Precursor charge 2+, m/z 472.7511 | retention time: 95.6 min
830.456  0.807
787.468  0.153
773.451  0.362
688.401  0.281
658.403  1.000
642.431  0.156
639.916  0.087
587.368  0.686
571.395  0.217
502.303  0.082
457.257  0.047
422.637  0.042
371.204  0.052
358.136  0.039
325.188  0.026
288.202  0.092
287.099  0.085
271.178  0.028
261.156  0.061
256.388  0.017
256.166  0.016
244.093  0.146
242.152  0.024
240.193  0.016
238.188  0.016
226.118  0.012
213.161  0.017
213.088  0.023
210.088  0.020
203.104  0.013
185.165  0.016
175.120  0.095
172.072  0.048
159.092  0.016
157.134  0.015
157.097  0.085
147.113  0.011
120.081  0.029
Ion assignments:
* 658.403 = y5
* 830.456 = y7
* 587.368 = y4
* 244.093 = internal-GDA
* 175.120 = y1
* 288.202 = y2
* 287.099 = b3
* 172.072 = b2
* 457.257 = y3-NH3
* 358.136 = b4
* 271.178 = y2-NH3
* 159.092 = immonium W
Best match: [Carbamyl]-AGDALWLR [0.90]
Chemical formula: C42H65N13O12
Error: +0.1 ppm
Intensity explained: 63%
Backbone bonds with an ion: 6 of 7
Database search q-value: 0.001
Organism: Homo sapiens

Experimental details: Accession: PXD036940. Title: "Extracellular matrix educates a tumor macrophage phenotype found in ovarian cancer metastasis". In terms of species, the sample is from Homo sapiens. Sample conditions: clinical group: ovarian cancer metastasis; extract: ECM enrichment, urea solubilization, trypsin digest. Protein cleavage by trypsin. Spectrometer: Q Exactive.